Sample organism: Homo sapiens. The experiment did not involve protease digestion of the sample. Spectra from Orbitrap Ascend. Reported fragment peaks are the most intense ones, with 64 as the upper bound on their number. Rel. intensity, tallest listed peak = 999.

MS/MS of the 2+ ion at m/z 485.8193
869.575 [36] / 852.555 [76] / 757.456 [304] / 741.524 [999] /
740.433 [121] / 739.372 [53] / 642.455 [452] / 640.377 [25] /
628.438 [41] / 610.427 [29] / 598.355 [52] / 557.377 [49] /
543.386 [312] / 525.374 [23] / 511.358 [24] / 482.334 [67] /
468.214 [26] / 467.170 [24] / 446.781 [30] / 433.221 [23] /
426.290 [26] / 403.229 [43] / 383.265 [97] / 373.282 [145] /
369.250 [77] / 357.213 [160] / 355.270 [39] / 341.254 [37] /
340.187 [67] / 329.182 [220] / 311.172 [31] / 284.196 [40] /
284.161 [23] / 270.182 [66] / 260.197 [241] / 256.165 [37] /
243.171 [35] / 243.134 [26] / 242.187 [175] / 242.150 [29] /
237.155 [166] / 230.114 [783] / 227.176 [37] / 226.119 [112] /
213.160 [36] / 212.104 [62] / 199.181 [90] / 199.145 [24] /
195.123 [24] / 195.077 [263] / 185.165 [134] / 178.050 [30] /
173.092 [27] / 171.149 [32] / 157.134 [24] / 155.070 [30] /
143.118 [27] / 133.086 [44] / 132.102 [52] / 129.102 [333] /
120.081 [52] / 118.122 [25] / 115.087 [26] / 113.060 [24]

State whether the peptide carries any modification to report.
No.

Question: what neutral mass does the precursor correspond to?
969.624 Da, the result of (m/z minus 1.00728) times 2.

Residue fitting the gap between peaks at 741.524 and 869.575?
The interval measures 128.051 and matches glutamine (Q), residue mass 128.059.

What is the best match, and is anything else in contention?
TQVVGILKI [0.99]

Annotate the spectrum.
132.102: y1
260.197: y2
373.282: y3
543.386: y5
642.455: y6
741.524: y7
869.575: y8
230.114: b2
329.182: b3
598.355: b6
242.187: y2-H2O
243.171: y2-NH3
355.270: y3-H2O
852.555: y8-NH3
212.104: b2-H2O
311.172: b3-H2O
171.149: internal VV-CO
199.145: internal VV
199.181: internal IL-CO
227.176: internal IL
256.165: internal VVG
270.182: internal VGI
284.196: internal GIL
369.250: internal VVGI
383.265: internal VGIL

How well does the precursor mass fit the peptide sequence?
The deviation from the calculated m/z of 485.8184 is +1.8 ppm.